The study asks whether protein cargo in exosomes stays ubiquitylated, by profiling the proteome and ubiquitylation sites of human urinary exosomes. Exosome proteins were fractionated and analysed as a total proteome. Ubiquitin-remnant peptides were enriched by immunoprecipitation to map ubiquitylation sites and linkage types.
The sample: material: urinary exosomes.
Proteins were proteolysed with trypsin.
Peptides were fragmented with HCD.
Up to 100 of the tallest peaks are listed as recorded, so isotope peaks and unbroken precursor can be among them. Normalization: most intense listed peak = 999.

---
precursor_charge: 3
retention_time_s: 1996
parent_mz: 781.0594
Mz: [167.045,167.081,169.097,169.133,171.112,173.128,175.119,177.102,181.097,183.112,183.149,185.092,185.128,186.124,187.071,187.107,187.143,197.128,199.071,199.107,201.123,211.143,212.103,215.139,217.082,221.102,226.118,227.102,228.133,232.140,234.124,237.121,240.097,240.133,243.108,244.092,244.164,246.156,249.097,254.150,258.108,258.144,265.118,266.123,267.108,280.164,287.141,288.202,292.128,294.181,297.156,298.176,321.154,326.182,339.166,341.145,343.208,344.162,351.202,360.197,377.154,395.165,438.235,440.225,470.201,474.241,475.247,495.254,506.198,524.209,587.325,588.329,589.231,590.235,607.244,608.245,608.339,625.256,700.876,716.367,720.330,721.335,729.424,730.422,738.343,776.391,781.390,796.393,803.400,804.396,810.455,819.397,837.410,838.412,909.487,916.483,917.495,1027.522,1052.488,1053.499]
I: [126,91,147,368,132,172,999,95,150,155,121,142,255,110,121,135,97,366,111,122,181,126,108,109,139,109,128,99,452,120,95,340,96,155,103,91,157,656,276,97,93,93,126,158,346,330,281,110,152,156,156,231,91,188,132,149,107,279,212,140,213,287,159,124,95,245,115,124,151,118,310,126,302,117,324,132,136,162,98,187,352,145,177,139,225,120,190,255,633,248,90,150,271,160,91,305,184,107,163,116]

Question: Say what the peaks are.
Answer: y_1 +R (175.119), y_2 +G (232.140), y_3 +Q (360.197), y_4 +N (474.241), y_5 +L (587.325), y_6 +E (716.367), y_7 +S (803.400), y_8 +L (916.483), y_16²⁺ (909.487), b_2 +EH (267.108), b_3 +Q (395.165), b_4 +E (524.209), b_5 +T (625.256), b_6 +I (738.343), b_7 +V (837.410), y_9-NH3 (1027.522), b_2-H2O (249.097), b_3-H2O (377.154), b_4-H2O (506.198), b_5-H2O (607.244), b_6-H2O (720.330), b_7-H2O (819.397), internal PVT-H2O (280.164), internal PVT (298.176), y_4 iso1 (475.247), y_5 iso1 (588.329), b_5-H2O iso1 (608.245), b_6-H2O iso1 (721.335), y_7 iso1 (804.396), b_7 iso1 (838.412)

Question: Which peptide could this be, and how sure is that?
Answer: EHQETIVPVTYQLSELNQGR [almost certain, 99%]

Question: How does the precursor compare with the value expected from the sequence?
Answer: The theoretical value, m/z 781.0643, yields a relative error of -6.2 ppm.

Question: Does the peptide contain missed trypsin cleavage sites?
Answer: It has none.

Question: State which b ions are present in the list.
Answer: b2, b3, b4, b5, b6 and b7.

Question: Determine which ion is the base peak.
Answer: m/z 175.119 corresponds to y_1, i.e. the last residue (R), charge 1+.